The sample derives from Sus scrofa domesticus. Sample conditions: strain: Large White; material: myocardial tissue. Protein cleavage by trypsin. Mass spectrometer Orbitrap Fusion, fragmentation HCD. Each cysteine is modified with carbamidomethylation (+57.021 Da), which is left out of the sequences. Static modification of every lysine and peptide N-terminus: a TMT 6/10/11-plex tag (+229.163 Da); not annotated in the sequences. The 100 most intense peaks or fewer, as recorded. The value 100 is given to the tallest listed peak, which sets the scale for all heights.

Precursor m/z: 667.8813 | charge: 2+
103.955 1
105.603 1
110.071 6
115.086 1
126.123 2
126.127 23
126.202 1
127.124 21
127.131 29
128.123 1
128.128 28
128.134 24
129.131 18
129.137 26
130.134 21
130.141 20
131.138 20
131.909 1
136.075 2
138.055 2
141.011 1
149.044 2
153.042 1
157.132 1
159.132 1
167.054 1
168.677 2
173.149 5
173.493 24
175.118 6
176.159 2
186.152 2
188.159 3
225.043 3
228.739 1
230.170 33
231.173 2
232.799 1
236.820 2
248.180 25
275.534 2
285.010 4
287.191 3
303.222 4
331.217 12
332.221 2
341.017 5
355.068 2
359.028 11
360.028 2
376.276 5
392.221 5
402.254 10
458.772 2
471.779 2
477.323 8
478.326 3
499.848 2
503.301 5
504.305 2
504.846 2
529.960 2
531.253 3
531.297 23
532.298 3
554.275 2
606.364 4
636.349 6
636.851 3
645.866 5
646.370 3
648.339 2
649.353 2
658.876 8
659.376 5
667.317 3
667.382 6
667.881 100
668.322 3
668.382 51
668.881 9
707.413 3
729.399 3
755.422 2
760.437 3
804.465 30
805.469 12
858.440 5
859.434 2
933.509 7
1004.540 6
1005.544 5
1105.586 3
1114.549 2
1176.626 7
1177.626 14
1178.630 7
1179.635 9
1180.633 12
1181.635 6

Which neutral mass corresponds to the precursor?
With 1.00728 as the proton mass, (m/z − 1.00728) × 2 = 1333.748 Da.

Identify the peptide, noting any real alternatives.
- TAEPTETK [0.99]

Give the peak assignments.
126.12 is tag reporter, 126.13 is tag reporter, 127.12 is tag reporter, 127.13 is tag reporter, 128.12 is tag reporter, 128.13 is tag reporter, 128.13 is tag reporter, 129.13 is tag reporter, 129.14 is tag reporter, 130.13 is tag reporter, 130.14 is tag reporter, 131.14 is tag reporter, 230.17 is whole tag, 231.17 is whole tag isotope, 303.22 is a1, 331.22 is b1, 332.22 is b1 isotope, 376.28 is y1, 402.25 is b2, 477.32 is y2, 478.33 is y2 isotope, 503.30 is a3, 504.31 is a3 isotope, 531.30 is b3, 532.30 is b3 isotope, 606.36 is y3, 658.88 is prec-H2O²⁺, 659.38 is prec-H2O²⁺ isotope, 667.88 is prec²⁺, 668.38 is prec²⁺ isotope, 668.88 is prec²⁺ 2nd isotope, 707.41 is y4, 729.40 is b5, 804.47 is y5, 805.47 is y5 isotope, 858.44 is b6, 933.51 is y6, 1004.54 is y7, 1005.54 is y7 isotope

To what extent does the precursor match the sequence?
Using the theoretical m/z of 667.8820, one obtains an error of -1.1 ppm.